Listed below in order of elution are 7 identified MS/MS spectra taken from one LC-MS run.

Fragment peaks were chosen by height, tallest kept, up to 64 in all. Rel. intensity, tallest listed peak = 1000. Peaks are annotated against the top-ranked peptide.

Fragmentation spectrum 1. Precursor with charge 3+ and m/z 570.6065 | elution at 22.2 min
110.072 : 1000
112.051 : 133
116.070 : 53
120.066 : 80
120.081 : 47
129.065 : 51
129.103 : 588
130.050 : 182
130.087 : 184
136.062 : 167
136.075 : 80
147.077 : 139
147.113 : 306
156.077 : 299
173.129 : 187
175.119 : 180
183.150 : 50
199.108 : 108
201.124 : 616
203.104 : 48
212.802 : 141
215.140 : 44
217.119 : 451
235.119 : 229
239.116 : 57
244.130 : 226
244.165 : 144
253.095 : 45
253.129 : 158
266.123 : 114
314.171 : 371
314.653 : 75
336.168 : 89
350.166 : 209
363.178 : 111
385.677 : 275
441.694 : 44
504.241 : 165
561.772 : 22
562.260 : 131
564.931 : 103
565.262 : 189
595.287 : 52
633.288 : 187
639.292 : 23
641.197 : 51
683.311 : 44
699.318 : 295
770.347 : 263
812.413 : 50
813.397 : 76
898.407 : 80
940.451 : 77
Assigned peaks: {"175.119": "y1 +R", "504.241": "y4 +AEE", "633.288": "y5 +E", "770.347": "y6 +H", "385.677": "y6²⁺", "898.407": "y7 +Q", "562.260": "b4", "699.318": "b5 +H", "350.166": "b5²⁺", "812.413": "b6 +L", "940.451": "b7 +Q", "639.292": "b10²⁺ +HEA", "564.931": "prec-NH3³⁺", "110.072": "imm(H)", "120.081": "imm(F)", "565.262": "prec-NH3³⁺ isotope"}
Shortlist:
  RFEEHLQHEAEER (high, 99%)

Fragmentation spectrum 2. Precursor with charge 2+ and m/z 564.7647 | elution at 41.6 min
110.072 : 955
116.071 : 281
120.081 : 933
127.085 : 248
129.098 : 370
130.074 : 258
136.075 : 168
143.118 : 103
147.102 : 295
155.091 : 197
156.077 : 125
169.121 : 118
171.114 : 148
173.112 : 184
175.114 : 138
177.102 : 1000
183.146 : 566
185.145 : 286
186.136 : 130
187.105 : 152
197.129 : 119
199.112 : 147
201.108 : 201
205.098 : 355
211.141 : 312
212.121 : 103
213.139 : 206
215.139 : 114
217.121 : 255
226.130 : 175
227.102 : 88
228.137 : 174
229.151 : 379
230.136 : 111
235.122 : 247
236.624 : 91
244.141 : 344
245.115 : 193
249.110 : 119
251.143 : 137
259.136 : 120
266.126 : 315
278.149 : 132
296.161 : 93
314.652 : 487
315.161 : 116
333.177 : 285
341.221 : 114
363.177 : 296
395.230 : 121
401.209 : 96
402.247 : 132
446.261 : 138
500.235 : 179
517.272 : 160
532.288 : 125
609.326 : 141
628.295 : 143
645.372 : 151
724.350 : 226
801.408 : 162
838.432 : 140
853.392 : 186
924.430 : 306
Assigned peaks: {"333.177": "y3 +GEK", "446.261": "y4 +L", "609.326": "y5 +Y", "724.350": "y6 +D", "853.392": "y7 +E", "924.430": "y8 +A", "205.098": "b2 +GF", "296.161": "y5-H2O²⁺", "177.102": "a2", "120.081": "imm(F)", "136.075": "imm(Y)"}
Shortlist:
  GFAEDYLGEK (high, 99%)

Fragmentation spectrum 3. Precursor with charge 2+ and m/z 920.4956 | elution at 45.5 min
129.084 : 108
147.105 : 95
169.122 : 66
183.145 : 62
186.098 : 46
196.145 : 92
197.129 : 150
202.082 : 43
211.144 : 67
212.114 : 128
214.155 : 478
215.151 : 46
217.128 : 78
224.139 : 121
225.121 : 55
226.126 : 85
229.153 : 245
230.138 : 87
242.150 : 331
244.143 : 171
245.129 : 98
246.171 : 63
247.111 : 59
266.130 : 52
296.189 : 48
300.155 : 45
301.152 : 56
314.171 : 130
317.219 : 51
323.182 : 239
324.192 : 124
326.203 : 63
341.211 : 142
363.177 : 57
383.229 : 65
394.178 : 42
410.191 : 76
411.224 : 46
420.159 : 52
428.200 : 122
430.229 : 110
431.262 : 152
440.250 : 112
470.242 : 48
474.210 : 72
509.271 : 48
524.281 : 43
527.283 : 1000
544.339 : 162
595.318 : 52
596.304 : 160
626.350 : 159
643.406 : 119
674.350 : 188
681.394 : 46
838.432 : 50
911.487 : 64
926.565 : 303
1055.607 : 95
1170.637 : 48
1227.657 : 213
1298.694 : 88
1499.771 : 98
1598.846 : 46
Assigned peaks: {"317.219": "y3 +AVK", "431.262": "y4 +N", "544.339": "y5 +I", "643.406": "y6 +V", "926.565": "y9 +PSV", "1055.607": "y10 +E", "1170.637": "y11 +D", "1227.657": "y12 +G", "1298.694": "y13 +A", "1499.771": "y15 +SN", "1598.846": "y16 +V", "242.150": "b2 +QI", "229.153": "y2-NH3", "224.139": "b2-H2O", "225.121": "b2-NH3", "324.192": "b3-NH3", "411.224": "b4-NH3", "524.281": "b5-H2O", "595.318": "b6-H2O", "596.304": "b6-NH3", "214.155": "a2", "911.487": "prec-H2O²⁺", "202.082": "SN internal", "301.152": "VSN internal", "383.229": "PSVV internal"}
Shortlist:
  QIVSNAGDEPSVVINAVK (high, 99%)

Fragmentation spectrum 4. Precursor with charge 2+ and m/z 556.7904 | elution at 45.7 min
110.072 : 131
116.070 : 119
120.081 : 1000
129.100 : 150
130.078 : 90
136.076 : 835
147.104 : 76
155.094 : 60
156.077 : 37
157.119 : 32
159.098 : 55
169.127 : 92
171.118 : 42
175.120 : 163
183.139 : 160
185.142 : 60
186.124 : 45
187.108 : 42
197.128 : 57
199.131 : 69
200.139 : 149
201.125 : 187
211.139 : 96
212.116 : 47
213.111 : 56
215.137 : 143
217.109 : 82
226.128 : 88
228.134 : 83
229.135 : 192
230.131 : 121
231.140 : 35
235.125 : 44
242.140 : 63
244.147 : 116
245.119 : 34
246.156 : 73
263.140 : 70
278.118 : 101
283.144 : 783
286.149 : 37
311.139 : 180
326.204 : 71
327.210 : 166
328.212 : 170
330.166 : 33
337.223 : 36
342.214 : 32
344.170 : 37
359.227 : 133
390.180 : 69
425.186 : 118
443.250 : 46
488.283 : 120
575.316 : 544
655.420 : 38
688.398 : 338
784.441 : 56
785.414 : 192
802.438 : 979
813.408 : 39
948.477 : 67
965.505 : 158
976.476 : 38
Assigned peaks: {"175.120": "y1 +R", "246.156": "y2 +A", "488.283": "y4 +EI", "575.316": "y5 +S", "688.398": "y6 +L", "802.438": "y7 +N", "965.505": "y8 +Y", "311.139": "b2 +FY", "425.186": "b3 +N", "342.214": "y3-NH3", "785.414": "y7-NH3", "948.477": "y8-NH3", "283.144": "a2", "200.139": "NL-CO internal", "201.125": "LS internal", "228.134": "NL internal", "330.166": "LSE internal", "443.250": "LSEI internal", "120.081": "imm(F)", "136.076": "imm(Y)"}
Shortlist:
  FYNLSEIAR (high, 99%)

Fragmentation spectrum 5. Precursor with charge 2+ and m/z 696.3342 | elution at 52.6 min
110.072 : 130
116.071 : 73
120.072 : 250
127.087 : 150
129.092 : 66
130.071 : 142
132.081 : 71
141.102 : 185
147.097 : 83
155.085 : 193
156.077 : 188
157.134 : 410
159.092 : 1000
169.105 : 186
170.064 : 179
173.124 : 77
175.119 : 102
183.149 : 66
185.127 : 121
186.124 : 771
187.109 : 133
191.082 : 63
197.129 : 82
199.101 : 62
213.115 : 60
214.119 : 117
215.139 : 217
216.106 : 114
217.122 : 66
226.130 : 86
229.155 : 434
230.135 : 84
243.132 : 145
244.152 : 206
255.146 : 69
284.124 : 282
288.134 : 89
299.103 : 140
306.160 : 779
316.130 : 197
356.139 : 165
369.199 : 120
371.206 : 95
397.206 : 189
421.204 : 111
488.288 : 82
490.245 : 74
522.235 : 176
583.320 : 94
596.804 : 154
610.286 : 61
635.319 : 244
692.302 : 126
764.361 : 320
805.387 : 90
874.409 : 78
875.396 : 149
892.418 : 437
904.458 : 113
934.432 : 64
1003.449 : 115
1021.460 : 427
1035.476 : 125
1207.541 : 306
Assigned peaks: {"175.119": "y1 +R", "306.160": "y2 +M", "522.235": "y4 +TD", "635.319": "y5 +L", "764.361": "y6 +E", "892.418": "y7 +Q", "1021.460": "y8 +E", "1207.541": "y9 +W", "185.127": "b2 +AI", "371.206": "b3 +W", "874.409": "y7-H2O", "875.396": "y7-NH3", "1003.449": "y8-H2O", "157.134": "a2", "197.129": "LT-H2O internal", "215.139": "LT internal", "243.132": "EL internal", "288.134": "WE-CO internal", "316.130": "WE internal", "159.092": "imm(W)"}
Shortlist:
  AIWEQELTDMR (high, 99%)

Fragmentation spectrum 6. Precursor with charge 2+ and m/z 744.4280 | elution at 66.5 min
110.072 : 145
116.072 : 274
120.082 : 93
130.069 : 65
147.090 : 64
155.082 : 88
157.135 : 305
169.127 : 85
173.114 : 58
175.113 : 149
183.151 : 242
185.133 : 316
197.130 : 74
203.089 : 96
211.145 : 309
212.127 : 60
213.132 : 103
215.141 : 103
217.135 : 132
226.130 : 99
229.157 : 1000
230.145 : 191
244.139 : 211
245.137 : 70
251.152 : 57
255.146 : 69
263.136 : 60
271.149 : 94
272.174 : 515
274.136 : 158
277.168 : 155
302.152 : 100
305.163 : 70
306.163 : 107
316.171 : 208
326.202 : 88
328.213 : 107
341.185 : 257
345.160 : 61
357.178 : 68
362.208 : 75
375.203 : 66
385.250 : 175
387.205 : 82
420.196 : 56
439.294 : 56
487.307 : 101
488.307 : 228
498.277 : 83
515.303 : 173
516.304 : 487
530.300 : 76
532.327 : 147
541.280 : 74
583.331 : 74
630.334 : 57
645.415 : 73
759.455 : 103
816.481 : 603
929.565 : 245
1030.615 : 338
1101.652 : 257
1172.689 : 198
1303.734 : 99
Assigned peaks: {"272.174": "y2 +PR", "532.327": "y4 +FI", "645.415": "y5 +L", "759.455": "y6 +N", "816.481": "y7 +G", "929.565": "y8 +L", "1030.615": "y9 +T", "1101.652": "y10 +A", "1172.689": "y11 +A", "1303.734": "y12 +M", "185.133": "b2 +AI", "316.171": "b3 +M", "387.205": "b4 +A", "255.146": "y2-NH3", "515.303": "y4-NH3", "541.280": "b6-H2O", "157.135": "a2", "375.203": "NLF internal", "120.082": "imm(F)"}
Shortlist:
  AIMAATLGNLFIPR (high, 99%)

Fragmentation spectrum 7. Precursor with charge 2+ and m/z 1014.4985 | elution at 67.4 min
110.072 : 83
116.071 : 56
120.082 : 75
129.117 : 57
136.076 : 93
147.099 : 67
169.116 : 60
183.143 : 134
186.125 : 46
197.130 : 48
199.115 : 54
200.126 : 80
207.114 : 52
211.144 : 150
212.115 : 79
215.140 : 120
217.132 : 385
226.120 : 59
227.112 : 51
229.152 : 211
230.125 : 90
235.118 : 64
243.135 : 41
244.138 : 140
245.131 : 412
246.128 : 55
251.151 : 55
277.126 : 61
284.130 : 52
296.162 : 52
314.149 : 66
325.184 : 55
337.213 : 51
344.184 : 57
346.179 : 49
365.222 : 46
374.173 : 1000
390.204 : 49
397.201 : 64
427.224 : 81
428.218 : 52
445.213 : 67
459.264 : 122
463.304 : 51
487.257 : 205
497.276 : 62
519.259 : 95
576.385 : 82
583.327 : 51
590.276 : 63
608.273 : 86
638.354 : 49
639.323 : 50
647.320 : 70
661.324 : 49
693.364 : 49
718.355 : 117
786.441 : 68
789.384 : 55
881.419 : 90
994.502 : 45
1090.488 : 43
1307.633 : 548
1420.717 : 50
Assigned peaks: {"519.259": "y4", "647.320": "y5 +Q", "718.355": "y6 +A", "881.419": "y7 +Y", "994.502": "y8 +I", "1307.633": "y11 +PSE", "1420.717": "y12 +I", "608.273": "b5", "314.149": "b3-H2O", "207.114": "a2", "374.173": "PFE internal", "390.204": "FEI internal", "445.213": "APFE internal", "487.257": "PFEI internal", "661.324": "PSEIYA internal", "120.082": "imm(F)", "136.076": "imm(Y)"}
Shortlist:
  YAPFEIPSEIYAQWDAK (fairly high, 90%)

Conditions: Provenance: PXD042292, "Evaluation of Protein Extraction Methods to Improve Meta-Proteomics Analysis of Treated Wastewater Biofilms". Lysis at 99 °C in method-specific buffer, TCA precipitation, acetone washes, urea resuspension, FASP trypsin digestion, C18 desalting; nanoLC on PepMap C18 (98 min gradient), Q Exactive HF, DDA top-20 HCD. Digestion was done with trypsin. Instrument | Q Exactive HF.